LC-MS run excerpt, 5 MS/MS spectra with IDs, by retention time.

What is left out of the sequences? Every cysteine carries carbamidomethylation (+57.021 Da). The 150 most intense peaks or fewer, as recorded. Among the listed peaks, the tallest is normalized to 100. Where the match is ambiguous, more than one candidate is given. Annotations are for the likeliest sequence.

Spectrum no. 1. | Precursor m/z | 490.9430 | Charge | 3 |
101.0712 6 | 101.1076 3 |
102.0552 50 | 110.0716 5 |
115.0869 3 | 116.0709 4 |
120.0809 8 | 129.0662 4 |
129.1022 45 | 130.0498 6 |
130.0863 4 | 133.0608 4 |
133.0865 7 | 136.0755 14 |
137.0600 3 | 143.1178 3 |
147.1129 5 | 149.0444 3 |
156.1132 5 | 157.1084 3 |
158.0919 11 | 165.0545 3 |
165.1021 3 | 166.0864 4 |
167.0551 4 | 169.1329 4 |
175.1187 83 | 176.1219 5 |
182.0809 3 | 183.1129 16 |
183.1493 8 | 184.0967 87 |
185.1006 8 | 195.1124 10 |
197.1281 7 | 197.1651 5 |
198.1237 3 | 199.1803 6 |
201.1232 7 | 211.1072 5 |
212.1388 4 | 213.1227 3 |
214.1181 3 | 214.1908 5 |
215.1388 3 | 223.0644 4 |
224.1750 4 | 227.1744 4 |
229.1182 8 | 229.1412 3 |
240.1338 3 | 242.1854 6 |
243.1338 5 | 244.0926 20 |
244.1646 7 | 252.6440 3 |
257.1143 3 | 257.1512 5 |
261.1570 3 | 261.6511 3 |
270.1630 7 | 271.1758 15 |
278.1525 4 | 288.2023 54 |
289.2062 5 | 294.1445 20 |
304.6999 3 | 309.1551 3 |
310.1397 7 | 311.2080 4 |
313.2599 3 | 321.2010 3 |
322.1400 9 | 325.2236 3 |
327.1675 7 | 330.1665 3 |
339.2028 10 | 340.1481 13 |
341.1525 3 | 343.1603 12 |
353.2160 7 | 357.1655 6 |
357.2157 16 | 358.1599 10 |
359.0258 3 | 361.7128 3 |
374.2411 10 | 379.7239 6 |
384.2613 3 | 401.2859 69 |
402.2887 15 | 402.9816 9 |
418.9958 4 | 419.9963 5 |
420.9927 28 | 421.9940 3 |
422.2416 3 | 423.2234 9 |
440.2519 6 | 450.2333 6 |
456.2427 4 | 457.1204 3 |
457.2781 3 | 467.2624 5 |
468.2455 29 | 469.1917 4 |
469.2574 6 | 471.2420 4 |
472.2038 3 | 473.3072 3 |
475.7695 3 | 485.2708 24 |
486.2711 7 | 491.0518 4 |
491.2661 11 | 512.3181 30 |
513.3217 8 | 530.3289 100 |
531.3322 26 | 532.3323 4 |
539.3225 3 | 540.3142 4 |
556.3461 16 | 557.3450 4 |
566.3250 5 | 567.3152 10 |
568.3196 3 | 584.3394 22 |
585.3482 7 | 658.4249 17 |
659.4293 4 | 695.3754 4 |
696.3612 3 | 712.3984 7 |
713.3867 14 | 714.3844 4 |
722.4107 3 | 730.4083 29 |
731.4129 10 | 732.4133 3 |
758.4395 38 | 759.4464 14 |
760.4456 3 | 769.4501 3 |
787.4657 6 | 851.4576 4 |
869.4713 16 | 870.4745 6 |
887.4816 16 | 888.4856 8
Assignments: y1 at 175.12; y2 at 288.20; y3 at 401.29; y4 at 530.33; y5 at 758.44; y5^2 at 379.72; y6 at 887.48; b2 at 242.19; b3 at 357.22; b4 at 485.27; b5 at 584.34; b6 at 713.39; y1-18 at 157.11; y1-17 at 158.09; y2-17 at 271.18; y3-17 at 384.26; y4-18 at 512.32; y6-18 at 869.47; b2-18 at 224.18; b3-18 at 339.20; b4-18 at 467.26; b4-17 at 468.25; b5-18 at 566.33; b5-17 at 567.32; b6-18 at 695.38; b6-17 at 696.36; a1 at 101.11; a2 at 214.19; a4 at 457.28; a5 at 556.35; int LL-28 at 199.18; int LD-28 at 201.12; int EL-28 at 215.14; int LL at 227.17; int LD at 229.12; int EL at 243.13; int DQ at 244.09; int EK(succ)-28 at 330.17; int EK(succ)-18 at 340.15; int DQV at 343.16; int EK(succ) at 358.16; int LDQV at 456.24; int K(succ)EL at 471.24; int DQVE at 472.20; Imm-Q at 101.07; Imm-E at 102.06; y1 isotope at 176.12; y2 isotope at 289.21; int EK(succ)-18 isotope at 341.15; y3 isotope at 402.29; b4 isotope at 486.27; y4-18 isotope at 513.32; y4 isotope at 531.33; y4 2nd isotope at 532.33; a5 isotope at 557.35; b5-17 isotope at 568.32; b5 isotope at 585.35; b6 isotope at 714.38; y5 isotope at 759.45; y5 2nd isotope at 760.45; y6-18 isotope at 870.47; y6 isotope at 888.49
Rank 1: KLDQVEK(succ)ELLR
Confidence: 99%
Runners-up: none
Precursor mass error: -1.2 ppm
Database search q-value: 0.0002
Taxon: Mus musculus
Order not shown by the fragments: K1-L2

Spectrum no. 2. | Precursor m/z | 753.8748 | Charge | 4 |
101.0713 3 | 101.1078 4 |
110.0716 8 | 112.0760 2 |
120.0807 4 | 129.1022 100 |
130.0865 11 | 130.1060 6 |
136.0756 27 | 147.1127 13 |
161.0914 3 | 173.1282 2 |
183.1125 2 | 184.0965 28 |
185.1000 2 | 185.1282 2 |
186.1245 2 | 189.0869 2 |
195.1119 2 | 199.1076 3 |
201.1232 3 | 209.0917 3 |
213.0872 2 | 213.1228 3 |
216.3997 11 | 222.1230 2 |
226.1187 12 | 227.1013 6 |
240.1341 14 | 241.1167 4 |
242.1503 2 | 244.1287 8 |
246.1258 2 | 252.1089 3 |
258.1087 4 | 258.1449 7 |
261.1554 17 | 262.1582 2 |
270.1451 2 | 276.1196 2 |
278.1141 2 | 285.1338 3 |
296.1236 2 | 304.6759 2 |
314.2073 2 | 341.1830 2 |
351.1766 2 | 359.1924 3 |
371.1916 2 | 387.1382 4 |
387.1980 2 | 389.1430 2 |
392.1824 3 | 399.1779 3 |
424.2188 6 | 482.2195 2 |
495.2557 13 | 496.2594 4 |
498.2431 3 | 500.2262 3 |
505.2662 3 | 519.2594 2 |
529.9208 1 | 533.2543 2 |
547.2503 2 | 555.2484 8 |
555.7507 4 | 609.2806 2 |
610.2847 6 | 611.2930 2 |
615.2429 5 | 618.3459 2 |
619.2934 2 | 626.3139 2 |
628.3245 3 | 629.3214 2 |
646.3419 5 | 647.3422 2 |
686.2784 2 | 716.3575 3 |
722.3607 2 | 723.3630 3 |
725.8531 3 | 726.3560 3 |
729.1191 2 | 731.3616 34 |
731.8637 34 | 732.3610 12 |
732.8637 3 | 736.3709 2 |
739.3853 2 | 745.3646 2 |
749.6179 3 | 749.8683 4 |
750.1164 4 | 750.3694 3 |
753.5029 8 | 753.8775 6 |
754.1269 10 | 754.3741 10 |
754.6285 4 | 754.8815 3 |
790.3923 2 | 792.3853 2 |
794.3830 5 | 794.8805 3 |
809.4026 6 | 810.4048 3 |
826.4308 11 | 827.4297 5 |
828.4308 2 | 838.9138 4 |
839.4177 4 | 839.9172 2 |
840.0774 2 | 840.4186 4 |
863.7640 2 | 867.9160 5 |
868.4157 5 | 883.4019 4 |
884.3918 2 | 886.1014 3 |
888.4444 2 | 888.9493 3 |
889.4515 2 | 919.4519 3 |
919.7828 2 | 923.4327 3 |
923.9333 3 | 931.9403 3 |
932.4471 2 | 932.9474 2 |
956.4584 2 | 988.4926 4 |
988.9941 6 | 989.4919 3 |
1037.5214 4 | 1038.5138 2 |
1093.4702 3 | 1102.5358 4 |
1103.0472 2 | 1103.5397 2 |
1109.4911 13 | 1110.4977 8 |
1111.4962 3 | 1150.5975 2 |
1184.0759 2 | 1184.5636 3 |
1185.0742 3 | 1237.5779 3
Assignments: y1 at 147.11; y2 at 261.16; y3 at 424.22; y4 at 495.26; y5 at 610.28; y6 at 723.36; y7 at 883.40; y9 at 1109.49; y9^2 at 555.25; y10 at 1237.58; y10^2 at 619.29; y12^2 at 725.85; y13^2 at 794.38; y13^3 at 529.92; y14^2 at 867.92; y15^2 at 931.94; y16^2 at 988.49; y17^2 at 1102.54; y18^2 at 1184.08; b2 at 258.14; b3 at 359.19; b5 at 533.25; b6 at 646.34; b7 at 809.40; b8 at 1037.52; b8^2 at 519.26; b9 at 1150.60; b13^2 at 838.91; b14^2 at 888.44; b20^3 at 840.08; b21^3 at 863.76; y1-18 at 129.10; y1-17 at 130.09; y2-17 at 244.13; y15-17^2 at 923.43; b2-18 at 240.13; b2-17 at 241.12; b3-18 at 341.18; b6-18 at 628.32; b7-17 at 792.39; a1 at 101.11; a6 at 618.35; prec-17^4 at 749.62; prec^4 at 753.88; int TS-28 at 161.09; int SL-28 at 173.13; int SL-18 at 183.11; int TS at 189.09; int PE-28 at 199.11; int SL at 201.12; int PE-18 at 209.09; int PE at 227.10; int LQ at 242.15; int HN at 252.11; int TSS-18 at 258.11; int TSS at 276.12; int YN at 278.11; int FH at 285.13; int HNV at 351.18; int YK(succ) at 392.18; int FHN at 399.18; int FHNV at 498.24; int LYK(succ) at 505.27; int PECLD at 615.24; int PECLDA at 686.28; Imm-Q at 101.07; Imm-H at 110.07; Imm-F at 120.08; Imm-Y at 136.08; y1-18 isotope at 130.11; y2 isotope at 262.16; y4 isotope at 496.26; y9^2 isotope at 555.75; y5 isotope at 611.29; b6 isotope at 647.34; y12^2 isotope at 726.36; prec-17^4 isotope at 749.87; prec-17^4 2nd isotope at 750.12; prec-17^4 3rd isotope at 750.37; prec^4 isotope at 754.13; prec^4 2nd isotope at 754.37; prec^4 3rd isotope at 754.63; y13^2 isotope at 794.88; b7 isotope at 810.40; b13^2 isotope at 839.42; b13^2 2nd isotope at 839.92; b20^3 isotope at 840.42; y14^2 isotope at 868.42; b14^2 isotope at 888.95; b14^2 2nd isotope at 889.45; y15-17^2 isotope at 923.93; y15^2 isotope at 932.45; y15^2 2nd isotope at 932.95; y16^2 isotope at 988.99; y16^2 2nd isotope at 989.49; y17^2 isotope at 1103.05; y17^2 2nd isotope at 1103.54; y9 isotope at 1110.50; y9 2nd isotope at 1111.50
Rank 1: KETSSLYK(succ)LQFHNVKPECLDAYNK
Confidence: 99%
Runners-up: none
Precursor mass error: +0.1 ppm
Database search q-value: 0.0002
Taxon: Mus musculus
Order not shown by the fragments: K1-E2, P16-E17

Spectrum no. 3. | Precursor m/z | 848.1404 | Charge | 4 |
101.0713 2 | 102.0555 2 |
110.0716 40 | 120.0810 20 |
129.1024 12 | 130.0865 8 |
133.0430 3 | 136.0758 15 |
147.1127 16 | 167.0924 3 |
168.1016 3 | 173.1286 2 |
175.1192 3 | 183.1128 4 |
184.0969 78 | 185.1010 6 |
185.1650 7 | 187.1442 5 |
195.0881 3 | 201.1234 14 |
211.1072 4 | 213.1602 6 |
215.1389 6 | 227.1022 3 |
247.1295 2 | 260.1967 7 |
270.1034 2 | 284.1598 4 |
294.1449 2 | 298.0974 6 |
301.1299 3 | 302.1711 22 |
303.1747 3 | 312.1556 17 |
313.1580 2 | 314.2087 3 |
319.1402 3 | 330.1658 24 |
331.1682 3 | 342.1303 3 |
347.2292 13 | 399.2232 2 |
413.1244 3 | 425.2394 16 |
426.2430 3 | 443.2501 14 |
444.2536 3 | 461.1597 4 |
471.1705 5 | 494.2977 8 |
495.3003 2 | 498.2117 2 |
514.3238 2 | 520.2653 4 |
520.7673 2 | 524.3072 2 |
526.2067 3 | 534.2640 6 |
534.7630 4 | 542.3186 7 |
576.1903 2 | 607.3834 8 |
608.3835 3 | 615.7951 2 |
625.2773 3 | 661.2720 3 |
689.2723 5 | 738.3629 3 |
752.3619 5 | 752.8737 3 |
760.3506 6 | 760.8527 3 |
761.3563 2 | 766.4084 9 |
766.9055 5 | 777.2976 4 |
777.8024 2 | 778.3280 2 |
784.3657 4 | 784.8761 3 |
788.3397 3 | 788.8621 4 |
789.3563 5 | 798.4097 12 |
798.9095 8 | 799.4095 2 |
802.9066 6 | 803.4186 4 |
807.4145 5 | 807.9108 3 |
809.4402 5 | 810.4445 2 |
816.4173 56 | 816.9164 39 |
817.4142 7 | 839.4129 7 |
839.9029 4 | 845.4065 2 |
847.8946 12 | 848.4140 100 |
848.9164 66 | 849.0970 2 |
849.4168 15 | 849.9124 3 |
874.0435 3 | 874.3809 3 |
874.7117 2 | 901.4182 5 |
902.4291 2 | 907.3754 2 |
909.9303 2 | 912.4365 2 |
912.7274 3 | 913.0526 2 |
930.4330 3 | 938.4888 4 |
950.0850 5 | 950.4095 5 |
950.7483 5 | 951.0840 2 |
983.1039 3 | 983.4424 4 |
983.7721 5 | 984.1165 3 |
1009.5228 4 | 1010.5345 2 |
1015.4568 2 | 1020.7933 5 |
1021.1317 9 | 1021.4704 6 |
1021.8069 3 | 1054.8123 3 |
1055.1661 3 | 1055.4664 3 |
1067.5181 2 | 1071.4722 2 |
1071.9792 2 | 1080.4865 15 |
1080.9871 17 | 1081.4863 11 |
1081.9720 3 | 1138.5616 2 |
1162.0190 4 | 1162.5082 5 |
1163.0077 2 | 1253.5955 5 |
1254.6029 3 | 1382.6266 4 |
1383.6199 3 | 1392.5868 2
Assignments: y1 at 147.11; y2 at 260.20; y3 at 347.23; y4 at 494.30; y5 at 607.38; y7 at 809.44; y8 at 938.49; y9 at 1009.52; y10 at 1138.56; y11 at 1253.60; y12 at 1382.63; y13^2 at 760.35; y14^2 at 788.86; y15^2 at 845.41; y16^2 at 909.93; y19^2 at 1080.49; y20^2 at 1162.02; y22^3 at 874.04; y24^3 at 950.09; y25^3 at 983.10; y26^3 at 1020.79; b2 at 330.17; b3 at 443.25; b4 at 542.32; b8 at 1067.52; b8^2 at 534.26; b9^2 at 615.80; y1-18 at 129.10; y1-17 at 130.09; y16-17^2 at 901.42; y19-18^2 at 1071.47; b2-18 at 312.16; b3-18 at 425.24; b4-18 at 524.31; a1 at 201.12; a2 at 302.17; a4 at 514.32; int GH-28 at 167.09; int LV-28 at 185.17; int TL-28 at 187.14; int GH at 195.09; int LV at 213.16; int TL at 215.14; int PE at 227.10; int CH-28 at 270.10; int CH at 298.10; int HY at 301.13; int TLV at 314.21; int PED at 342.13; int DCH at 413.12; int CHY at 461.16; int PEDE at 471.17; int LDCH at 526.21; int DCHY at 576.19; Imm-E at 102.06; Imm-H at 110.07; Imm-F at 120.08; Imm-C(cam) at 133.04; Imm-Y at 136.08; a2 isotope at 303.17; b2-18 isotope at 313.16; b2 isotope at 331.17; b3-18 isotope at 426.24; b3 isotope at 444.25; y4 isotope at 495.30; b8^2 isotope at 534.76; y5 isotope at 608.38; y13^2 isotope at 760.85; y13^2 2nd isotope at 761.36; y7 isotope at 810.44; y22^3 isotope at 874.38; y22^3 2nd isotope at 874.71; y25^3 isotope at 983.44; y25^3 2nd isotope at 983.77; y9 isotope at 1010.53; y26^3 isotope at 1021.13; y26^3 2nd isotope at 1021.47; y26^3 3rd isotope at 1021.81; y19-18^2 isotope at 1071.98; y19^2 isotope at 1080.99; y19^2 2nd isotope at 1081.49; y11 isotope at 1254.60; y12 isotope at 1383.62
Rank 1: K(succ)TLVLDCHYPEDEIGHEDEAESDIFSIK
Confidence: 99%
Runners-up: none
Precursor mass error: +0.9 ppm
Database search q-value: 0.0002
Taxon: Mus musculus
Order not shown by the fragments: K1-T2, L5-D6, C7-H8, P10-D12, S22-D23

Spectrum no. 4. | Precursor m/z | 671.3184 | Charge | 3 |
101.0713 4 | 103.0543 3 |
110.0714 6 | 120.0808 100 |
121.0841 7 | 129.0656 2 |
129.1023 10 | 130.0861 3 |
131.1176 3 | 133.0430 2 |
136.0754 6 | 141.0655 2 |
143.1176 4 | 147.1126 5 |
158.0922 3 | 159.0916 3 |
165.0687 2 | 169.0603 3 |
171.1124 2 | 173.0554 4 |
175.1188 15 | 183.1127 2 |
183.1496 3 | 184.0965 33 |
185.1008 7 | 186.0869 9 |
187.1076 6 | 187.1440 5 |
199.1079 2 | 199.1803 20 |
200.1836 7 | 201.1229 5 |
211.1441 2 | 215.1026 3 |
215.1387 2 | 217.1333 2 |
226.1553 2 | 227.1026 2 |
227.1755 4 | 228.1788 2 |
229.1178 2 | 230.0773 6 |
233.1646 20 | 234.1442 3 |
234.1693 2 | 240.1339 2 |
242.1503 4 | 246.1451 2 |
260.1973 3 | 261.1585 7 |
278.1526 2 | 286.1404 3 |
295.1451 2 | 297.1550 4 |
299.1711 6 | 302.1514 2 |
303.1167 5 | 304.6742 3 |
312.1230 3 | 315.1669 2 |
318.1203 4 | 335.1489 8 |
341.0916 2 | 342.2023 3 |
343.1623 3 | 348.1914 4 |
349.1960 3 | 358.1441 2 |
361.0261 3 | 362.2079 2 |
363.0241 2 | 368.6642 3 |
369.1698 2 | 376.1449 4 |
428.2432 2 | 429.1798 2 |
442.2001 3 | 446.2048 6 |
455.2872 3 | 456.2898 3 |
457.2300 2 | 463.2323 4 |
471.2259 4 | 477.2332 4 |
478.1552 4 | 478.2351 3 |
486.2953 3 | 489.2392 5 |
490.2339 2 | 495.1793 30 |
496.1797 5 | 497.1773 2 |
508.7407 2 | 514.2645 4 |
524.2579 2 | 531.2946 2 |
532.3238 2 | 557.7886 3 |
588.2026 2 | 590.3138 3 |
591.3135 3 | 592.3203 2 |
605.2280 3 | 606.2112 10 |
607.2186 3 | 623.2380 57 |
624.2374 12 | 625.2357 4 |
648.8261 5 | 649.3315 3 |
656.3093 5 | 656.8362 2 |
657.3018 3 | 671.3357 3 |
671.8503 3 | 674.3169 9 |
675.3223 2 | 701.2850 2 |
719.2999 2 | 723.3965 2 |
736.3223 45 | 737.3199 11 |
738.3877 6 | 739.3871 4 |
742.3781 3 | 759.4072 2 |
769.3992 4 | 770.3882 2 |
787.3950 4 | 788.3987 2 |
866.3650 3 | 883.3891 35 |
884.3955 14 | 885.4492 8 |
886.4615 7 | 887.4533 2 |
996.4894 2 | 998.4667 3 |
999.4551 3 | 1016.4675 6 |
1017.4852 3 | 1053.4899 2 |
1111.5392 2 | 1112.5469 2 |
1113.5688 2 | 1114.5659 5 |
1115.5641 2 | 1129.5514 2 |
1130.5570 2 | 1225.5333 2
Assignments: y1 at 175.12; y2 at 335.15; y3 at 495.18; y4 at 623.24; y4^2 at 312.12; y5 at 736.32; y5^2 at 368.66; y6 at 883.39; y6^2 at 442.20; y8 at 1053.49; y10 at 1225.53; b2 at 186.09; b3 at 299.17; b4 at 446.20; b5 at 674.32; b6 at 787.40; b9 at 1016.47; b9^2 at 508.74; b10 at 1129.55; y2-17 at 318.12; y3-17 at 478.16; y4-18 at 605.23; y4-17 at 606.21; y5-17 at 719.30; y6-17 at 866.37; b2-17 at 169.06; b4-17 at 429.18; b5-18 at 656.31; b8-18^2 at 471.23; b9-18 at 998.47; b10-18 at 1111.54; a2 at 158.09; a6 at 759.41; int LG-28 at 143.12; int LG at 171.11; int GD at 173.06; int GDG at 230.08; int LF-28 at 233.16; int LQ at 242.15; int LF at 261.16; int LGD at 286.14; int K(succ)L at 342.20; int LGDG at 343.16; int IM(ox)K(succ) at 489.24; Imm-Q at 101.07; Imm-F at 120.08; Imm-C(cam) at 133.04; Imm-F isotope at 121.08; int LF-28 isotope at 234.17; y5^2 isotope at 369.17; y3 isotope at 496.18; y4-17 isotope at 607.22; y4 isotope at 624.24; y4 2nd isotope at 625.24; b5 isotope at 675.32; y5 isotope at 737.32; b6 isotope at 788.40; y6 isotope at 884.40; b10-18 isotope at 1112.55; b10 isotope at 1130.56
Rank 1: ANIM(ox)K(succ)LGDGLFLQCCR
Confidence: 99%
Runners-up: none
Precursor mass error: +0.4 ppm
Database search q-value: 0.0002
Taxon: Mus musculus
Order not shown by the fragments: A1-N2, G7-D8

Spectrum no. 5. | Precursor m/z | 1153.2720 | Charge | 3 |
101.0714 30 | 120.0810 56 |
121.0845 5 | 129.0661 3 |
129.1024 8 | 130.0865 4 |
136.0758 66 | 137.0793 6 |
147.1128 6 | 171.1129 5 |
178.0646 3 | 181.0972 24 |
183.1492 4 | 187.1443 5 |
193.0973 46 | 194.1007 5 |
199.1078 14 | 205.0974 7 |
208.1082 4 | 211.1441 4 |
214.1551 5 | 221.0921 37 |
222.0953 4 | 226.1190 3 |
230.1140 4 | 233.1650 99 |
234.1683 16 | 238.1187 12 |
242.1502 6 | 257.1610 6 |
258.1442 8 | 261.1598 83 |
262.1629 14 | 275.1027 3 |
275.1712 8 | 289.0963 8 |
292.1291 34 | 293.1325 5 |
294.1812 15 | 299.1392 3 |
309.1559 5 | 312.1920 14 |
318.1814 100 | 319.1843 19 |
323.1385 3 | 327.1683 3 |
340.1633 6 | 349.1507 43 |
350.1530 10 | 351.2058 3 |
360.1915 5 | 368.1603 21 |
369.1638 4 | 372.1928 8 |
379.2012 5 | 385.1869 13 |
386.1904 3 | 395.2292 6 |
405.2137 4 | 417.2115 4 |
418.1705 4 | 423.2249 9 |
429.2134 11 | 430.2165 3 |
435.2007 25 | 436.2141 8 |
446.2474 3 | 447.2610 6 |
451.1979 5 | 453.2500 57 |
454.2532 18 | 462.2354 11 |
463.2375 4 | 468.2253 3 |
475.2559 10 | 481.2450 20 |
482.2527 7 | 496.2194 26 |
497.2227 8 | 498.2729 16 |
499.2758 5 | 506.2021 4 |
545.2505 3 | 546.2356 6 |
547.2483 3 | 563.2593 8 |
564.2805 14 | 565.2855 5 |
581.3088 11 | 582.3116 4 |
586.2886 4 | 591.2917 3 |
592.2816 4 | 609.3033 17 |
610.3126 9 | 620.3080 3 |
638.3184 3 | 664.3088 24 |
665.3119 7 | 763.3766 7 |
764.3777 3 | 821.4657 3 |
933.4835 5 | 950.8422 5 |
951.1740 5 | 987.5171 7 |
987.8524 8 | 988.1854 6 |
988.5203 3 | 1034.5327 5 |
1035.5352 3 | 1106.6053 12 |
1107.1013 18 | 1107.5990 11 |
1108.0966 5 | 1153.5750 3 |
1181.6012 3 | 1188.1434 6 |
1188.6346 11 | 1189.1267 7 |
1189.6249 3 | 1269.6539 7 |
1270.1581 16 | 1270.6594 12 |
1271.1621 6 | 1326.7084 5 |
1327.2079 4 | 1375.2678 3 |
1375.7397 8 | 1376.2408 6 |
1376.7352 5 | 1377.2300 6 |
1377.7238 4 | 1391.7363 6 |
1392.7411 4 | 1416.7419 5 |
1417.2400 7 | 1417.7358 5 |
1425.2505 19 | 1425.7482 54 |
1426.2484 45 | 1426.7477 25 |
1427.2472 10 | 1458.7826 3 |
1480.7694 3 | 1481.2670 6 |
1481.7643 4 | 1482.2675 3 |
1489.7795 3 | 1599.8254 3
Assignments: y1 at 147.11; y2 at 275.17; y3 at 435.20; y4 at 563.26; y5 at 664.31; y6 at 763.38; y8 at 933.48; y9 at 1034.53; y10 at 1181.60; y12 at 1391.74; y18^2 at 1106.61; y20^2 at 1269.65; y23^2 at 1425.25; b2 at 261.16; b3 at 318.18; b4 at 481.25; b5 at 609.30; y1-18 at 129.10; y1-17 at 130.09; y2-18 at 257.16; y2-17 at 258.14; y4-18 at 545.25; y4-17 at 546.24; y23-17^2 at 1416.74; y24-17^2 at 1480.77; b5-17 at 592.28; a2 at 233.17; a4 at 453.25; a5 at 581.31; int GL at 171.11; int PT-18 at 181.10; int PL-28 at 183.15; int GY-28 at 193.10; int PT at 199.11; int FG at 205.10; int PL at 211.14; int GY at 221.09; int QP at 226.12; int TQ at 230.11; int QC at 289.10; int YQ at 292.13; int PTI-18 at 294.18; int QPT-18 at 309.16; int PTI at 312.19; int QPT at 327.17; int GYQ at 349.15; int FGY at 368.16; int PTIY at 475.26; int FGYQ at 496.22; int PTIYY at 638.32; int PK(succ)RPNK at 821.47; Imm-Q at 101.07; Imm-F at 120.08; Imm-Y at 136.08; Imm-F isotope at 121.08; Imm-Y isotope at 137.08; int GY-28 isotope at 194.10; int GY isotope at 222.10; a2 isotope at 234.17; b2 isotope at 262.16; int YQ isotope at 293.13; b3 isotope at 319.18; int GYQ isotope at 350.15; int FGY isotope at 369.16; a4 isotope at 454.25; b4 isotope at 482.25; int FGYQ isotope at 497.22; a5 isotope at 582.31; y5 isotope at 665.31; y6 isotope at 764.38; y9 isotope at 1035.54; y18^2 isotope at 1107.10; y18^2 2nd isotope at 1107.60; y18^2 3rd isotope at 1108.10; y20^2 isotope at 1270.16; y20^2 2nd isotope at 1270.66; y20^2 3rd isotope at 1271.16; y12 isotope at 1392.74; y23-17^2 isotope at 1417.24; y23-17^2 2nd isotope at 1417.74; y23^2 isotope at 1425.75; y23^2 2nd isotope at 1426.25; y23^2 3rd isotope at 1426.75; y24-17^2 isotope at 1481.27; y24-17^2 2nd isotope at 1481.76; y24-17^2 3rd isotope at 1482.27
Rank 1: LFGYQPTIYYPK(succ)RPNKPLFTGLVTQCQK
Confidence: 85%
Runners-up: LFGYQPTIYYPKRPNK(succ)PLFTGLVTQCQK, probability 15%
Precursor mass error: +1.1 ppm
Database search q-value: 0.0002
Taxon: Mus musculus
Order not shown by the fragments: L1-F2, P6-I8, P11-K16, P17-L18, G21-L22

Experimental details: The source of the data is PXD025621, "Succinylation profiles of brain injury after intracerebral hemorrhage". Species sampled: Mus musculus. Sample details: strain: C57BL/6; material: brain tissue; treatment: sham (saline injection); time: 3 days after surgery; extract: succinyllysine-enriched peptides. The proteins underwent trypsin digestion. Peptides were fragmented with HCD and the spectra were recorded on Q Exactive HF.